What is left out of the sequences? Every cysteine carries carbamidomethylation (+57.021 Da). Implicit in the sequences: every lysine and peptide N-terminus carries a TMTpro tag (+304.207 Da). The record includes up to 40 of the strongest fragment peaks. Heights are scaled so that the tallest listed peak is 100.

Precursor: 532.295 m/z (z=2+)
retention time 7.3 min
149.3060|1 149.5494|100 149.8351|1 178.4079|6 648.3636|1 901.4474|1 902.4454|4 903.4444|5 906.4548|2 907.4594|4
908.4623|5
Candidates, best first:
1. TGQGPGSR, probability 60%
Observed mass: 1062.575 Da
Assignments: {"648.3636": "b4"}

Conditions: The sample comes from Homo sapiens. Sample details: strain: HCT116; material: cell lysate; extract: soluble fraction after 48-58 °C heat gradient; multiplexed treatments: water control, O-acetyl-ADP-ribose, ADP-ribose, nicotinamide, NAD, AMP (1 mM each). Proteins were cut into peptides with trypsin. Spectra from Orbitrap Fusion Lumos, fragmentation method HCD.